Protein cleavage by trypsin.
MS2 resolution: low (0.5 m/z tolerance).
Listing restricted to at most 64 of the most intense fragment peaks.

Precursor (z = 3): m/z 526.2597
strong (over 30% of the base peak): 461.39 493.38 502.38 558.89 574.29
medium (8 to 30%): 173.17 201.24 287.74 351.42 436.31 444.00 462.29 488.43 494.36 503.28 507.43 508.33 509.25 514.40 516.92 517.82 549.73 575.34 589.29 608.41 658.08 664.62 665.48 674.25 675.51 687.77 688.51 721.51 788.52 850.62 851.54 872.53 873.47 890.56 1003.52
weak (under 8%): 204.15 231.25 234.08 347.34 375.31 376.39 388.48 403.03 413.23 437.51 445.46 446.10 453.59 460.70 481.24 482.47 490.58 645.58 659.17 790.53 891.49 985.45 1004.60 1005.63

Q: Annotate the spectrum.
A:
| m/z | ion |
|---|---|
| 231.25 | y4(2+) |
| 287.74 | y5(2+) |
| 445.46 | y8(2+) |
| 461.39 | y4 |
| 462.29 | y4+i |
| 493.38 | b9-H2O(2+) |
| 502.38 | b9(2+) |
| 558.89 | b10(2+) |
| 574.29 | y5 |
| 575.34 | y5+i |
| 589.29 | b5 |
| 664.62 | b12-H2O(2+) |
| 688.51 | b6 |
| 872.53 | b8-H2O or y8-NH3 |
| 890.56 | b8 |
| 891.49 | b8+i |
| 1003.52 | b9 |
| 1004.60 | b9+i |

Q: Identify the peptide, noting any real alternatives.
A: M[Oxidation]LQEAVDSLIDNGR - 99%

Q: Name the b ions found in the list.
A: b5, b6, b8, b9 and b10.